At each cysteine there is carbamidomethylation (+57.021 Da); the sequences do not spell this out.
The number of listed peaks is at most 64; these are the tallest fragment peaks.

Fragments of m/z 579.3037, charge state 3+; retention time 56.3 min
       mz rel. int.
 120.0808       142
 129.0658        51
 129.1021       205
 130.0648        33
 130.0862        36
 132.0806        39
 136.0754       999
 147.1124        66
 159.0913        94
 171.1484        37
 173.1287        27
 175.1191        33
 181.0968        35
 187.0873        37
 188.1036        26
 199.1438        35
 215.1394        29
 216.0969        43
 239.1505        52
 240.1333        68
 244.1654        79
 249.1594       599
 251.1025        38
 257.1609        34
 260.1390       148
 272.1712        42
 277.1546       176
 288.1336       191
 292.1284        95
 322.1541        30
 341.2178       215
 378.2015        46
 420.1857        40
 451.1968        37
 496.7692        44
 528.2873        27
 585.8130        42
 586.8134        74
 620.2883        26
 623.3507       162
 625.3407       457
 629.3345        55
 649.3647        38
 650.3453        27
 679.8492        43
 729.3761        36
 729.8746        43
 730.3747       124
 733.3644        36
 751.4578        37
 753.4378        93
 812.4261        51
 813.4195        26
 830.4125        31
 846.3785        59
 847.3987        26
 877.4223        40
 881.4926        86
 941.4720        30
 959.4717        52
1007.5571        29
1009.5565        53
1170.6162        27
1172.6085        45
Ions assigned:
- y1 +R, 175.1191
- y2 +P, 272.1712
- y5 +GQA, 528.2873
- y6 +P, 625.3407
- y7 +K, 753.4378
- y8 +Q, 881.4926
- y9 +Q, 1009.5565
- y10 +Y, 1172.6085
- y10^2+, 586.8134
- y11^2+ +W, 679.8492
- y12^2+ +T, 730.3747
- b2 +YL, 277.1546
- b3 +T, 378.2015
- y9-NH3^2+, 496.7692
- a2, 249.1594
- int. LT, 215.1394
- int. QK, 257.1609
- int. TW-CO, 260.1390
- int. TW, 288.1336
- int. YQ, 292.1284
- int. YQQ, 420.1857
- int. TWY, 451.1968
- immonium Y, 136.0754
- immonium W, 159.0913
Candidate sequences:
#1 YLTWYQQKPGQAPR - 99%
Mods: none; Chemical formula: C81H118N22O21; Precursor error: +2.9 ppm; Share of listed intensity explained: 62%; Bond coverage: 10 of 13; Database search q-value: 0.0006; Protein match: Probable non-functional immunoglobulin kappa variable 3-7 (IGKV3-7, A0A075B6H7); Protein positions: 53-66; Precursor neutral mass: 1734.889 Da; Termini: one end was not made by the enzyme; Stretches of unproven order: Y1-L2, G10-A12

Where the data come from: Organism(s): Homo sapiens. Protein cleavage by trypsin. Which instrument? Q Exactive HF.